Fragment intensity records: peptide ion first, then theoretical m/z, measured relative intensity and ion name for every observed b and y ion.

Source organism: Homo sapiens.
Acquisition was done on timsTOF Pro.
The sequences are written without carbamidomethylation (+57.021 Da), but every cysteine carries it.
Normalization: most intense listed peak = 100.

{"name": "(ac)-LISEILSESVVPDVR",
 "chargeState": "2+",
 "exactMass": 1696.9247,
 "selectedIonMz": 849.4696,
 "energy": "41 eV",
 "mz": [269.186, 274.187, 356.218, 389.214, 485.261, 486.267, 585.336, 598.345, 684.404, 711.429, 771.436, 798.461, 900.479, 987.511, 1014.535, 1100.595, 1213.679, 1429.753],
 "height": [28.4, 36.4, 32.0, 42.9, 86.5, 98.5, 57.8, 100.0, 23.6, 16.0, 52.3, 17.8, 26.5, 9.1, 12.7, 34.5, 13.8, 15.3],
 "assignment": ["b(2)", "y(2)", "b(3)", "y(3)", "b(4)", "y(4)", "y(5)", "b(5)", "y(6)", "b(6)", "y(7)", "b(7)", "y(8)", "y(9)", "b(9)", "y(10)", "y(11)", "y(13)"]}

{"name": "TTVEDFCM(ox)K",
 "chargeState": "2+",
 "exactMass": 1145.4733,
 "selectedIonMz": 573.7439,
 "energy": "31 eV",
 "mz": [294.148, 454.179, 601.247, 716.274, 845.317, 853.340, 944.385],
 "height": [51.6, 82.3, 91.9, 61.3, 93.6, 66.1, 100.0],
 "assignment": ["y(2)", "y(3)", "y(4)", "y(5)", "y(6)", "b(7)", "y(7)"]}

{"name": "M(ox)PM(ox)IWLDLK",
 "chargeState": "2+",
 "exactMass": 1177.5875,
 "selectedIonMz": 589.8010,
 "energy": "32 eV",
 "mz": [245.095, 260.197, 375.224, 488.308, 674.387, 691.294, 787.471, 804.378, 934.507, 1031.559],
 "height": [25.3, 66.3, 60.3, 75.9, 100.0, 33.7, 65.0, 42.2, 13.3, 34.9],
 "assignment": ["b(2)", "y(2)", "y(3)", "y(4)", "y(5)", "b(5)", "y(6)", "b(6)", "y(7)", "y(8)"]}

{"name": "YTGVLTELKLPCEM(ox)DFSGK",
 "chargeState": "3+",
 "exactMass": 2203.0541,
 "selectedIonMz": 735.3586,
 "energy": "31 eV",
 "mz": [265.118, 322.140, 421.208, 438.235, 534.292, 543.715, 553.262, 559.826, 600.257, 635.340, 664.305, 700.297, 720.847, 764.383, 785.368, 829.340, 835.892, 877.467, 883.921, 892.434, 941.968, 970.479, 989.370, 1005.562, 1021.003, 1086.423, 1118.646, 1199.507, 1440.686],
 "height": [34.0, 34.9, 25.1, 35.3, 40.8, 64.7, 26.8, 25.5, 34.0, 19.2, 51.9, 4.3, 34.9, 14.5, 87.6, 23.4, 34.0, 28.5, 15.3, 48.9, 11.5, 100.0, 25.5, 28.9, 19.2, 19.2, 21.7, 18.7, 4.7],
 "assignment": ["b(2)", "b(3)", "b(4)", "y(4)", "b(5)", "y(9)(2+)", "y(5)", "b(10)(2+)", "y(10)(2+)", "b(6)", "y(11)(2+)", "y(6)", "y(12)(2+)", "b(7)", "y(13)(2+)", "y(7)", "y(14)(2+)", "b(8)", "b(15)(2+)", "y(15)(2+)", "y(16)(2+)", "y(17)(2+)", "y(8)", "b(9)", "y(18)(2+)", "y(9)", "b(10)", "y(10)", "y(12)"]}

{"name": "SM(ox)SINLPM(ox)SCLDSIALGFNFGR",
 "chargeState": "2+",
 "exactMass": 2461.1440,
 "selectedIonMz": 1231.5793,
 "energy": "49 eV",
 "mz": [232.140, 235.075, 322.107, 379.209, 435.191, 493.252, 549.234, 640.320, 662.318, 697.342, 759.371, 810.426, 881.463, 906.406, 993.438, 1081.579, 1153.469, 1196.606, 1581.696],
 "height": [9.9, 91.0, 36.0, 100.0, 11.7, 96.4, 53.2, 44.1, 93.7, 44.1, 50.4, 54.1, 63.1, 26.1, 72.1, 22.5, 60.4, 50.4, 12.6],
 "assignment": ["y(2)", "b(2)", "b(3)", "y(3)", "b(4)", "y(4)", "b(5)", "y(5)", "b(6)", "y(6)", "b(7)", "y(7)", "y(8)", "b(8)", "b(9)", "y(10)", "b(10)", "y(11)", "b(14)"]}

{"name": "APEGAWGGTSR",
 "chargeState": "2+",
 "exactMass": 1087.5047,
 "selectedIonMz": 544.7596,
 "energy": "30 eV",
 "mz": [262.151, 355.161, 363.199, 669.299, 920.422, 1017.475],
 "height": [49.4, 24.2, 92.3, 38.5, 100.0, 57.1],
 "assignment": ["y(2)", "b(4)", "y(3)", "b(7)", "y(9)", "y(10)"]}

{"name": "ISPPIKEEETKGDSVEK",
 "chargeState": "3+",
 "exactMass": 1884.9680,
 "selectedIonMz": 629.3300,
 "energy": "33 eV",
 "mz": [298.176, 375.224, 381.703, 432.227, 462.256, 496.748, 561.270, 577.283, 634.304, 689.838, 746.380, 762.399, 794.907, 843.433, 863.447, 886.949, 1121.532, 1250.575, 1378.670],
 "height": [42.8, 16.0, 15.6, 33.5, 26.9, 31.9, 19.8, 30.0, 51.0, 17.9, 38.9, 13.6, 26.1, 100.0, 10.5, 38.9, 21.0, 15.6, 4.3],
 "assignment": ["b(3)", "y(3)", "y(7)(2+)", "y(8)(2+)", "y(4)", "y(9)(2+)", "y(10)(2+)", "y(5)", "y(6)", "y(12)(2+)", "y(13)(2+)", "y(7)", "y(14)(2+)", "y(15)(2+)", "y(8)", "y(16)(2+)", "y(10)", "y(11)", "y(12)"]}

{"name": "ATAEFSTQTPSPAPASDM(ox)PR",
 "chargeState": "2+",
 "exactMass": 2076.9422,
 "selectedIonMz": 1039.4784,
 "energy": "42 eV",
 "mz": [373.172, 419.207, 520.240, 534.234, 607.272, 621.266, 692.303, 708.320, 789.356, 836.378, 860.393, 937.426, 957.446, 1044.478, 1121.511, 1141.531, 1242.578, 1289.601, 1370.637, 1386.654, 1558.717],
 "height": [50.0, 35.6, 69.2, 45.2, 10.6, 100.0, 32.7, 27.9, 82.7, 43.3, 37.5, 45.2, 50.0, 9.6, 11.5, 65.4, 55.8, 53.9, 52.9, 11.5, 27.9],
 "assignment": ["b(4)", "y(3)", "b(5)", "y(4)", "b(6)", "y(5)", "y(6)", "b(7)", "y(7)", "b(8)", "y(8)", "b(9)", "y(9)", "y(10)", "b(11)", "y(11)", "y(12)", "b(13)", "y(13)", "b(14)", "y(15)"]}